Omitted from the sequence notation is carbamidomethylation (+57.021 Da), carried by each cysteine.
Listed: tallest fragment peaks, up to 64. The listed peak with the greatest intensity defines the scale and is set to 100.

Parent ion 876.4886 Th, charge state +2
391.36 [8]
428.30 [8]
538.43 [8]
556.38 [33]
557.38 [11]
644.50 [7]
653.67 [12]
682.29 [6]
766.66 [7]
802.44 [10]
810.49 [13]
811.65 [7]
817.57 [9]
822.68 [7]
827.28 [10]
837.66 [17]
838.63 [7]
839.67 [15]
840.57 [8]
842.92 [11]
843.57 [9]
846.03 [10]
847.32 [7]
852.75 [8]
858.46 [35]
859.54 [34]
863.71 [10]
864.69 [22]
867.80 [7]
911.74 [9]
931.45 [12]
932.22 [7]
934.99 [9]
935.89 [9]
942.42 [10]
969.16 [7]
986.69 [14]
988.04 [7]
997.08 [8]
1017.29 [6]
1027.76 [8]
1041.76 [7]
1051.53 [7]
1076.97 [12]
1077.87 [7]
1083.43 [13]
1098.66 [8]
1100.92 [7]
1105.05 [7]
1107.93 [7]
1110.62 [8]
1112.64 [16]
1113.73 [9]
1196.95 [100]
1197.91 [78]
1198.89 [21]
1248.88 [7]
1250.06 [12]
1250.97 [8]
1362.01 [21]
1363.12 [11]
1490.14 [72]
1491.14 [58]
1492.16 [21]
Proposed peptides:
1) AAQDGIPLAGQILLQPF [98%]
PTMs: none
Intensity explained: 53%
Bond coverage: 8 of 16
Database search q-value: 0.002
Order not fixed by the main ion series: A1-I6, Q11-L13, P16-F17
Peak labels: 391.36 y3+; 858.46 y7+; 986.69 y9+; 1196.95 y11+; 556.38 b6+; 653.67 b7+; 766.66 b8+; 837.66 b9+; 1248.88 b13+; 1362.01 b14+; 1490.14 b15+; 538.43 b6-H2O+; 1107.93 a12+; 867.80 precursor-H2O++; 557.38 b6+ iso1; 838.63 b9+ iso1; 1197.91 y11+ iso1; 1363.12 b14+ iso1; 1491.14 b15+ iso1

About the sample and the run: Biological source: Selaginella moellendorffii. Recorded for this sample: run type: fraction series; material: green tissue; extract: native protein extract, size exclusion chromatography; fraction: SEC fraction 30. The sample was digested using trypsin. Instrument for these spectra: Orbitrap Fusion Lumos. Fragment m/z values are accurate only to about 0.5.